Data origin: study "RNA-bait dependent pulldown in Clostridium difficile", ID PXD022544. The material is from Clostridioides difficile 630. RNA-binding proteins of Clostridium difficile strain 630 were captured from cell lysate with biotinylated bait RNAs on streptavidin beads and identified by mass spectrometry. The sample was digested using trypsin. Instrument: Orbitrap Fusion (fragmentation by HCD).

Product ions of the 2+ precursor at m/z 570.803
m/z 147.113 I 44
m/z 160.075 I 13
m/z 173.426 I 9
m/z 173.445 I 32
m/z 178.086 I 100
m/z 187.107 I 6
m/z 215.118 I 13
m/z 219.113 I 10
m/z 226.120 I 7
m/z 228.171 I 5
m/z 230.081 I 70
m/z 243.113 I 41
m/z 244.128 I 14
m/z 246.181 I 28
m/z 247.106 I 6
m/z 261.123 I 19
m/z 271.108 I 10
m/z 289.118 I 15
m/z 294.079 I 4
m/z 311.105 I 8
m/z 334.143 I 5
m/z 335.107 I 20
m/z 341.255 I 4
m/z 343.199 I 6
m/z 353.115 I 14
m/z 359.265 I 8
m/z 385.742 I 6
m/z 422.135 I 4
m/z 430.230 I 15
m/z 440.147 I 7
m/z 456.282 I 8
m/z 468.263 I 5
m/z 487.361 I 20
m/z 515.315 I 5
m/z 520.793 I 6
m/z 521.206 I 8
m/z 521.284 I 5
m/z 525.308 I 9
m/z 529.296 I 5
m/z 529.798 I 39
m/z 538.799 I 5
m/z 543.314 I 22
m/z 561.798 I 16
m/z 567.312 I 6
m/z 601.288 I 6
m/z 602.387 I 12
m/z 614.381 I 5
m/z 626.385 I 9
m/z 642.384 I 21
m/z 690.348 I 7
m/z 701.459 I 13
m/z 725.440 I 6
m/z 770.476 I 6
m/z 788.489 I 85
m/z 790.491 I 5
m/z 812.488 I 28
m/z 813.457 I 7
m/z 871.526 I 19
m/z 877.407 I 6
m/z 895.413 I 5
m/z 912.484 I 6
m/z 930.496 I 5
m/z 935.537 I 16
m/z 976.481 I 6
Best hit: [Acetyl]-YM[Oxidation]SVDKIVK
Match probability: 0.85
Modifications: acetylation on the N-terminus and oxidation on M2
Elemental formula: C51H85N11O16S
Calculated monoisotopic mass: 1139.5896 Da
Bonds covered: 8 of 8
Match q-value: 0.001
Protein's organism: Clostridioides difficile
Fragment ions: 147.113 y1, 246.181 y2, 359.265 y3, 487.361 y4, 602.387 y5, 701.459 y6, 788.489 y7, 935.537 y8, 468.263 y8++, 353.115 b2, 440.147 b3, 895.413 b7, 228.171 y2-H2O, 341.255 y3-H2O, 770.476 y7-H2O, 385.742 y7-H2O++, 871.526 y8-CH4SO, 289.118 b2-CH4SO, 335.107 b2-H2O, 422.135 b3-H2O, 521.206 b4-H2O, 877.407 b7-H2O, 930.496 b8-CH4SO, 976.481 b8-H2O, 178.086 a1, 538.799 precursor-CH4SO++, 561.798 precursor-H2O++, 187.107 int(SV), 244.128 int(DK), 334.143 int(M[Oxidation]SV), 343.199 int(VDK), 430.230 int(SVDK), 456.282 int(VDKI)